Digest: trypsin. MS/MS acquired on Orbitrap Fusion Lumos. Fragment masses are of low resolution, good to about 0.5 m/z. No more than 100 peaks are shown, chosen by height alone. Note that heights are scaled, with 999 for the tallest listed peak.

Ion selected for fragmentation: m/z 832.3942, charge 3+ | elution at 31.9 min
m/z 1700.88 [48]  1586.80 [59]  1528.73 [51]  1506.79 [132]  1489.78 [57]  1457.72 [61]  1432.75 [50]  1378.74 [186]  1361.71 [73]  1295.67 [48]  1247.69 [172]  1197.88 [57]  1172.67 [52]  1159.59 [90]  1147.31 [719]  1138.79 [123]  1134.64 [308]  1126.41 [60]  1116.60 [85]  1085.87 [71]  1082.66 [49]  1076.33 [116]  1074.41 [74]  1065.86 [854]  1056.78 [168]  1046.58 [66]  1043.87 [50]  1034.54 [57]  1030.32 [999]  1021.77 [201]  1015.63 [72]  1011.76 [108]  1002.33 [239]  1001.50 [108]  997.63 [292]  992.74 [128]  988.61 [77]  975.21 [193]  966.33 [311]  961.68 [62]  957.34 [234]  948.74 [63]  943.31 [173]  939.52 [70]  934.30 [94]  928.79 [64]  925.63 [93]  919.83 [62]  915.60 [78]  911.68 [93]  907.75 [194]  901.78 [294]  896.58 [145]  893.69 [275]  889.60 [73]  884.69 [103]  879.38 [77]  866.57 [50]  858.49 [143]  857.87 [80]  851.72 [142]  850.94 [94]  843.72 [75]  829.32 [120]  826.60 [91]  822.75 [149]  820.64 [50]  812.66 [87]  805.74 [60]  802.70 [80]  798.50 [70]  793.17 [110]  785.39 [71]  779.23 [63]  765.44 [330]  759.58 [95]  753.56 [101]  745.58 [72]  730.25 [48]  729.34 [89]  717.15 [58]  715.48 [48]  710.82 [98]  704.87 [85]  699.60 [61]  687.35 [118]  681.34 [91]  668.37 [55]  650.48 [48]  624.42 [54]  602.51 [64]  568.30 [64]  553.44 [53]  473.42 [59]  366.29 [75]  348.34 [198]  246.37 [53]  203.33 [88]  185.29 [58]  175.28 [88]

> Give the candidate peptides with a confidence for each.
1. TTYAGAETGHQMLHTMYEQVVK, probability 99%

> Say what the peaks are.
246.37 (y2+), 366.29 (b3+), 473.42 (y4+), 602.51 (y5+), 624.42 (y10++), 687.35 (y18+++), 710.82 (y19+++), 765.44 (y6+), 822.75 (y13++), 826.60 (p-H2O+++), 850.94 (y14++), 896.58 (y7+), 901.78 (y15++), 966.33 (y16++), 992.74 (y17-H2O++), 997.63 (y8+), 1001.50 (y17++), 1030.32 (y18++), 1056.78 (y19-H2O++), 1065.86 (y19++), 1076.33 (b19++), 1116.60 (y9-H2O+ or b20-H2O++), 1134.64 (y9+), 1147.31 (y20++), 1197.88 (y21++), 1247.69 (y10+), 1361.71 (b13+), 1378.74 (y11+), 1489.78 (y12-NH3+), 1506.79 (y12+), 1700.88 (y14+)

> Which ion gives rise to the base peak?
At m/z 1030.32: y18++, corresponding to the last 18 residues (GAETGHQMLHTMYEQVVK), charge 2+.